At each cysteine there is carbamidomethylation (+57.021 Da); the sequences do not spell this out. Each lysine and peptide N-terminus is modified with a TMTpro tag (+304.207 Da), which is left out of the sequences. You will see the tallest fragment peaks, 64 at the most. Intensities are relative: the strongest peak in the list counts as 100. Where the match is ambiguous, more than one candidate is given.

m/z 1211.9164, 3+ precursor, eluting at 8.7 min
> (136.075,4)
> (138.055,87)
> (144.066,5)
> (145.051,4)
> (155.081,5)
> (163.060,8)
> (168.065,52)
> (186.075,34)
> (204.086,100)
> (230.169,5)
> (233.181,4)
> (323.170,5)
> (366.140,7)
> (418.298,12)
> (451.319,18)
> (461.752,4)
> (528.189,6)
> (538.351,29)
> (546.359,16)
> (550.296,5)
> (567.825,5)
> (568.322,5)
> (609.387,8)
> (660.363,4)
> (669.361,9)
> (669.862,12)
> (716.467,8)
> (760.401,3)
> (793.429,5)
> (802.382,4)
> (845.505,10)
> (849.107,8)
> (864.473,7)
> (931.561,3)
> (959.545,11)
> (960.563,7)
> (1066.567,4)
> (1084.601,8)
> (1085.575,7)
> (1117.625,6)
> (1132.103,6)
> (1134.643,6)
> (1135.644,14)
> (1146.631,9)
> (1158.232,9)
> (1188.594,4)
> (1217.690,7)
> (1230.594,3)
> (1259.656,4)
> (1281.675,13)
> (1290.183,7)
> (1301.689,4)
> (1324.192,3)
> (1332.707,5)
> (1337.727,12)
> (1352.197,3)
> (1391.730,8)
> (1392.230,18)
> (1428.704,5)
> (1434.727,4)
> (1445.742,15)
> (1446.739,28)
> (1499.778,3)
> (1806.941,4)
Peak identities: 451.32 = y_1, 538.35 = y_2, 609.39 = y_3, 1134.64 = y_9, 567.83 = y_9++, 418.30 = b_1, 546.36 = b_2, 716.47 = b_4, 845.51 = b_5, 959.55 = b_6, 1445.74 = b_10, 864.47 = y_6-NH3, 1117.63 = y_9-NH3, 1428.70 = b_10-NH3, 138.06 = HexNAc fragment, 144.07 = HexNAc fragment, 168.07 = HexNAc-2H2O, 186.08 = HexNAc-H2O, 204.09 = HexNAc, 366.14 = HexHexNAc, 528.19 = Hex2HexNAc, 1290.18 = Y0++, 1391.73 = Y1++, 155.08 = internal PG, 568.32 = y_9++ isotope, 1392.23 = Y1++ isotope
Proposed peptide: LQGLENWGQDPGVSANASK, glycosylated (about 1054 Da of glycan, composition uncertain) 0.90

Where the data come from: Sample: Homo sapiens. Conditions of this sample: run type: fraction series; material: spinal cord tissue; extract: high-pH reversed-phase peptide fraction; fraction: 86. For digestion, trypsin was used. Precursors were fragmented using HCD; instrument: Orbitrap Astral.